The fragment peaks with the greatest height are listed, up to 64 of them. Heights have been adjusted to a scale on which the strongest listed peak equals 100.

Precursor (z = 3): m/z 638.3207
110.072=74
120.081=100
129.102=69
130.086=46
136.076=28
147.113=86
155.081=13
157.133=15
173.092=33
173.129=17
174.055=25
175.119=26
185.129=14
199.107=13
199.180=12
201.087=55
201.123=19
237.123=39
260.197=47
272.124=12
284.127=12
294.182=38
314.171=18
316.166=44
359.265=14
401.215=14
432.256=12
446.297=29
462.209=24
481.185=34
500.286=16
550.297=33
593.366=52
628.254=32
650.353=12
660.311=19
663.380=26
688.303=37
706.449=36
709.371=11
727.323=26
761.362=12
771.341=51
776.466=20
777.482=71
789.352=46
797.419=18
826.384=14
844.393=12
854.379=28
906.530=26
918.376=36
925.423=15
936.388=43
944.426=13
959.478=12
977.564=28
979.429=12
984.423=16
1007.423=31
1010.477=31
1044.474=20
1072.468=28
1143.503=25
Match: SW[+31.9898]RPETM[+15.9949]AEAIFSVLK (85%)
PTMs: dioxidation on W2 and oxidation on M7
Formula: C85H133N21O27S
Precursor mass error: +0.1 ppm
Matched intensity: 59%
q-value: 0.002
Stretches of unproven order: S1-R3, P4-E5
Peaks accounted for:
147.113,y1
260.197,y2
359.265,y3
446.297,y4
593.366,y5
706.449,y6
777.482,y7
906.530,y8
977.564,y9
462.209,b3
688.303,b5
789.352,b6
936.388,b7
1007.423,b8
129.102,y1-H2O
130.086,y1-NH3
771.341,b6-H2O
918.376,b7-H2O
1072.468,b9-CH4SO
1143.503,b10-CH4SO
660.311,a5
761.362,a6
979.429,a8
157.133,int(AI-CO)
173.092,int(AE-CO)
185.129,int(AI)
201.087,int(AE)
272.124,int(AEA)
314.171,int(EAI)
120.081,immonium F

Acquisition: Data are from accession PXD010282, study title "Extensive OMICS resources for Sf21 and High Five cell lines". Species listed for the study: Spodoptera frugiperda and Trichoplusia ni. The sample: strain: Sf21; material: cells; extract: tryptic peptides, high pH reversed-phase prefractionated; method: MaxQuant Andromeda peak list, HCD FTMS. The proteins had been digested by trypsin. Note that fragments of known charge are reported as if singly charged.